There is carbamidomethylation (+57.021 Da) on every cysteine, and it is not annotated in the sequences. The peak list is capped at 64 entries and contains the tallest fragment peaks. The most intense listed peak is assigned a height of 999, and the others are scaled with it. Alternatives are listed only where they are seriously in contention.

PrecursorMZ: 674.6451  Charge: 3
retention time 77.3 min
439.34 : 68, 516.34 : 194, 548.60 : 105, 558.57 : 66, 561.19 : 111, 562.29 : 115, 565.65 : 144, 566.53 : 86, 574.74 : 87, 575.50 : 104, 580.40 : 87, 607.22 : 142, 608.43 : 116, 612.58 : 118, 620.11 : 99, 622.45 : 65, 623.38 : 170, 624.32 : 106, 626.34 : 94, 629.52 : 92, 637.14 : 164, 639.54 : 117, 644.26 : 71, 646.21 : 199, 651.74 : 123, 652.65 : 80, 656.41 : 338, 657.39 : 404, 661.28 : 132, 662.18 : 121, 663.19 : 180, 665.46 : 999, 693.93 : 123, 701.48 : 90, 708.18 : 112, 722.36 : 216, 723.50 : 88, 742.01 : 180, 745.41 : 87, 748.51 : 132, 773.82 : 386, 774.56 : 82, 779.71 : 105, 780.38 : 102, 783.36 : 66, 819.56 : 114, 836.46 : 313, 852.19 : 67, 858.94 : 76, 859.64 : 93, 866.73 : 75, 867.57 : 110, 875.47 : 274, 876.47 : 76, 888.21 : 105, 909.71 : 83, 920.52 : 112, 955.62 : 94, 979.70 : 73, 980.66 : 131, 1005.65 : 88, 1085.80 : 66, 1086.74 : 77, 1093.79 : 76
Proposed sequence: FVNEALDNNEQSVEDYK(+8.01)
Conf.: 80%
Fragment assignments: 561.19: b5 | 562.29: y4 | 644.26: y5-NH3 | 656.41: b6-H2O | 657.39: b6-NH3 | 661.28: y5 | 748.51: y6 | 1005.65: y8

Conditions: The specimen is from Staphylococcus aureus subsp. aureus str. Newman. Protease: trypsin. Fragment ions were generated by CID. Expect fragment mass errors of up to 0.5 m/z.